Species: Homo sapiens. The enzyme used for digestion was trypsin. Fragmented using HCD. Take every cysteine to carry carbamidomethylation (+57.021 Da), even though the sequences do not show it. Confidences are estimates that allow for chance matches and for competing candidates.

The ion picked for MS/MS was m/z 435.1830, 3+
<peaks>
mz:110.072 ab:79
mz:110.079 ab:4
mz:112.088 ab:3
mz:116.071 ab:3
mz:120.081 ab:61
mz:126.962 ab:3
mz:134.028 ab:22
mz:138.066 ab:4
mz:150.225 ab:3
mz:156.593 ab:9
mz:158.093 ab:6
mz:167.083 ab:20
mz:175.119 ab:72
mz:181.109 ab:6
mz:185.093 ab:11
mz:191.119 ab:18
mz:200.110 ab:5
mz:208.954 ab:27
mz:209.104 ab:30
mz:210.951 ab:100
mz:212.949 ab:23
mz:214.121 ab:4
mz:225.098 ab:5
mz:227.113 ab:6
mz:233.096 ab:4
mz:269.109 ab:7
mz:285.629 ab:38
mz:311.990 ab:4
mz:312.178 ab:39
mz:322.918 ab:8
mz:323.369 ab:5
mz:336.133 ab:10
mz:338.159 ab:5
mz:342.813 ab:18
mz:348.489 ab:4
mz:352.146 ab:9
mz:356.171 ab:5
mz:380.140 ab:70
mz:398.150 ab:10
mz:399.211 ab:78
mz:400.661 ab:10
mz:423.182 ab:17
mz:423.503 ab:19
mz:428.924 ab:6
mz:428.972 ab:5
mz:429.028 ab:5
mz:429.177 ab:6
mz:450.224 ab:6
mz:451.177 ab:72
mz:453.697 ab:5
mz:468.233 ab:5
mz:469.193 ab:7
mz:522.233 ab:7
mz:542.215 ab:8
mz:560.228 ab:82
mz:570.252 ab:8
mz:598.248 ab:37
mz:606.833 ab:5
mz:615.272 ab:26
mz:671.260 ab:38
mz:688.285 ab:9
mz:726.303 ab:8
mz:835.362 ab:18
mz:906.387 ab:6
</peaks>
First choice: EMHAFQ(deam)CSHR (99%)
PTMs: deamidation on Q6
Theoretical neutral mass: 1302.5234 Da
Precursor error: +2.9 ppm
Explained intensity: 57%
Species: Homo sapiens
Observed mass: 1302.527 Da
Fragment assignments: 175.119 = y1, 312.178 = y2, 156.593 = y2 2+, 399.211 = y3, 200.110 = y3 2+, 688.285 = y5, 835.362 = y6, 906.387 = y7, 453.697 = y7 2+, 522.233 = y8 2+, 348.489 = y8 3+, 398.150 = b3, 469.193 = b4, 158.093 = y1-NH3, 542.215 = y4-NH3, 671.260 = y5-NH3, 336.133 = y5-NH3 2+, 380.140 = b3-H2O, 451.177 = b4-H2O, 598.248 = b5-H2O, 233.096 = a2, 429.177 = prec-H2O 3+, 181.109 = int HA-CO, 209.104 = int HA, 225.098 = int SH, 269.109 = int MH, 356.171 = int HAF, 110.072 = imm. H, 112.088 = imm. R-NH3, 120.081 = imm. F